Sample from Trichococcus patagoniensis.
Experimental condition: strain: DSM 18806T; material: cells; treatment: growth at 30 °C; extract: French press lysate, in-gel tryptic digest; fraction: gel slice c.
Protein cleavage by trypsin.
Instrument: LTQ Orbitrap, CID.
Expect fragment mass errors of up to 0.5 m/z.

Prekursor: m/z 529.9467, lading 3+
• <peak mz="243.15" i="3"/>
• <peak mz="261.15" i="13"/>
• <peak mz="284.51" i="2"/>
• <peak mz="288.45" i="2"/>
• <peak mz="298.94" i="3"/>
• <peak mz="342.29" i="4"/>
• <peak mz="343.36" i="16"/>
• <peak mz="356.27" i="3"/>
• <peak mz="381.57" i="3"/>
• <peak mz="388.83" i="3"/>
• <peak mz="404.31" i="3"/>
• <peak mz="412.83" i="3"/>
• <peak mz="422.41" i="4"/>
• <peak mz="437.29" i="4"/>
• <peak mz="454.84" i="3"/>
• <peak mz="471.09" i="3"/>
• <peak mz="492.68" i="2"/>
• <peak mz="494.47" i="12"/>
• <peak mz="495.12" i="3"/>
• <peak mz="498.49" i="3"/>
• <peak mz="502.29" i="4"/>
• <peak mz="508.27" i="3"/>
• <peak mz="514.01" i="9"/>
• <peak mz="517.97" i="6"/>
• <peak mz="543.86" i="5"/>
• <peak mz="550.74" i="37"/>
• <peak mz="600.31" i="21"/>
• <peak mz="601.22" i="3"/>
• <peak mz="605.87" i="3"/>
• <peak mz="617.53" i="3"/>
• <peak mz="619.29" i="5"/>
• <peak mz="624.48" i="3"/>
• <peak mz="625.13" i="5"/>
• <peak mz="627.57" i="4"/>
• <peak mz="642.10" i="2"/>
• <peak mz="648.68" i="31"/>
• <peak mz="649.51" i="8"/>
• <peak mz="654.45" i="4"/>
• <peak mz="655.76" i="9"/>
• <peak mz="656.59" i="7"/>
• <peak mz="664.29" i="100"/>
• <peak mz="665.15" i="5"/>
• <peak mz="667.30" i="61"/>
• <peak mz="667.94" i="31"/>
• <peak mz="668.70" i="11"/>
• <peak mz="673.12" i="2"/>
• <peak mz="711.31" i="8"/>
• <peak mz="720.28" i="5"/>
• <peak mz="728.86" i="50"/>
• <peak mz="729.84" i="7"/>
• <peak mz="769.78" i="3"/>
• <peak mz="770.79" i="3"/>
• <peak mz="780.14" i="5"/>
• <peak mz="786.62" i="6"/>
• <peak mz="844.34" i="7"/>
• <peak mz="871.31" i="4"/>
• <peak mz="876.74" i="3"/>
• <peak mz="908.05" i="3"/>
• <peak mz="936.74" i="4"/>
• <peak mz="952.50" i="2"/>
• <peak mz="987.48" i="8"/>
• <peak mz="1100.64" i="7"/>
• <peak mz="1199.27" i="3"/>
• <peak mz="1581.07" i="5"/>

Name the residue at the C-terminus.
Arginine, symbol R.

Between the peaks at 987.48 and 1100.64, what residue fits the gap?
Between the peaks lies a gap of 113.16, matching leucine or isoleucine (L/I), for which the residue mass is 113.08.

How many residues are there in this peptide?
Length: 13 residues.

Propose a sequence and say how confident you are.
MEQVLYLGSYTKR, confident

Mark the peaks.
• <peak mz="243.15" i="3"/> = b2-H2O+
• <peak mz="261.15" i="13"/> = b2+
• <peak mz="284.51" i="2"/> = ?
• <peak mz="288.45" i="2"/> = ?
• <peak mz="298.94" i="3"/> = ?
• <peak mz="342.29" i="4"/> = ?
• <peak mz="343.36" i="16"/> = ?
• <peak mz="356.27" i="3"/> = y6++
• <peak mz="381.57" i="3"/> = ?
• <peak mz="388.83" i="3"/> = ?
• <peak mz="404.31" i="3"/> = y3+
• <peak mz="412.83" i="3"/> = y7++
• <peak mz="422.41" i="4"/> = ?
• <peak mz="437.29" i="4"/> = ?
• <peak mz="454.84" i="3"/> = ?
• <peak mz="471.09" i="3"/> = b4-NH3+
• <peak mz="492.68" i="2"/> = ?
• <peak mz="494.47" i="12"/> = y8++
• <peak mz="495.12" i="3"/> = ?
• <peak mz="498.49" i="3"/> = ?
• <peak mz="502.29" i="4"/> = b9-H2O++
• <peak mz="508.27" i="3"/> = ?
• <peak mz="514.01" i="9"/> = ?
• <peak mz="517.97" i="6"/> = ?
• <peak mz="543.86" i="5"/> = ?
• <peak mz="550.74" i="37"/> = y9++
• <peak mz="600.31" i="21"/> = y10++
• <peak mz="601.22" i="3"/> = ?
• <peak mz="605.87" i="3"/> = ?
• <peak mz="617.53" i="3"/> = ?
• <peak mz="619.29" i="5"/> = ?
• <peak mz="624.48" i="3"/> = ?
• <peak mz="625.13" i="5"/> = ?
• <peak mz="627.57" i="4"/> = ?
• <peak mz="642.10" i="2"/> = ?
• <peak mz="648.68" i="31"/> = ?
• <peak mz="649.51" i="8"/> = ?
• <peak mz="654.45" i="4"/> = y5+
• <peak mz="655.76" i="9"/> = y11-H2O++ or y11-NH3++
• <peak mz="656.59" i="7"/> = ?
• <peak mz="664.29" i="100"/> = y11++
• <peak mz="665.15" i="5"/> = ?
• <peak mz="667.30" i="61"/> = ?
• <peak mz="667.94" i="31"/> = ?
• <peak mz="668.70" i="11"/> = ?
• <peak mz="673.12" i="2"/> = ?
• <peak mz="711.31" i="8"/> = y6+
• <peak mz="720.28" i="5"/> = ?
• <peak mz="728.86" i="50"/> = y12++
• <peak mz="729.84" i="7"/> = ?
• <peak mz="769.78" i="3"/> = ?
• <peak mz="770.79" i="3"/> = ?
• <peak mz="780.14" i="5"/> = ?
• <peak mz="786.62" i="6"/> = ?
• <peak mz="844.34" i="7"/> = ?
• <peak mz="871.31" i="4"/> = ?
• <peak mz="876.74" i="3"/> = ?
• <peak mz="908.05" i="3"/> = ?
• <peak mz="936.74" i="4"/> = ?
• <peak mz="952.50" i="2"/> = ?
• <peak mz="987.48" i="8"/> = y8+
• <peak mz="1100.64" i="7"/> = y9+
• <peak mz="1199.27" i="3"/> = ?
• <peak mz="1581.07" i="5"/> = ?

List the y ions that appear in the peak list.
y3, y5, y6, y7, y8, y9, y10, y11 and y12.